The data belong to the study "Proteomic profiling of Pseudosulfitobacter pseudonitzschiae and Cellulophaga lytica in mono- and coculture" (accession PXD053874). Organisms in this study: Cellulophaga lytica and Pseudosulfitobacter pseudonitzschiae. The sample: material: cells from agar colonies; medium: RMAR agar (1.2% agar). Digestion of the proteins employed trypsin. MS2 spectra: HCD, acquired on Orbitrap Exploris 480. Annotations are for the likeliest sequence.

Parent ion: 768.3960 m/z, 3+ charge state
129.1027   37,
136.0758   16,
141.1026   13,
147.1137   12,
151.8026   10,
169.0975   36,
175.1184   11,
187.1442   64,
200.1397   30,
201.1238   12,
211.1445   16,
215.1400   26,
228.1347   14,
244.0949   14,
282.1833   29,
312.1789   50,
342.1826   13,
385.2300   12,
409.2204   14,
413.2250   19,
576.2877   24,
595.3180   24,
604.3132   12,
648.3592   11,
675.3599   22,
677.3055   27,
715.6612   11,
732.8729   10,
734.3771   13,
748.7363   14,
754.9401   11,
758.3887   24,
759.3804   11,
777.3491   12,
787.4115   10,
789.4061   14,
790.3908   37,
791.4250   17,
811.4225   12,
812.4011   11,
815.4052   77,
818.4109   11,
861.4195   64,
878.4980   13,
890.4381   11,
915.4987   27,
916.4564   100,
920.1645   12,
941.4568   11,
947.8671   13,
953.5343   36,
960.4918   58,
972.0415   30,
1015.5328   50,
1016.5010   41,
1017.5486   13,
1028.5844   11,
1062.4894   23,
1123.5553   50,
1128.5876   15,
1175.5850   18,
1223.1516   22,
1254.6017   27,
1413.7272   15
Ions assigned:
136.0758	imm Y
175.1184	y1+
200.1397	a2+
228.1347	b2+
342.1826	b3+
409.2204	y3+
595.3180	y5+
758.3887	y6+
777.3491	b7+
815.4052	y7+
890.4381	b8+
916.4564	y8+
1015.5328	y9+
1062.4894	b10+
1128.5876	y10+
1175.5850	b11+
1413.7272	y13+
Candidate sequences:
* NINNSAYLGDLLVTGYSVFSR 99%
Molecular formula: C103H159N27O33 | Theoretical neutral mass: 2302.1594 Da | Error: +3.0 ppm | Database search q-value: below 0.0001 | From protein: Glycerol-3-phosphate dehydrogenase (Celly_1103, F0RFI4) | Species: Cellulophaga lytica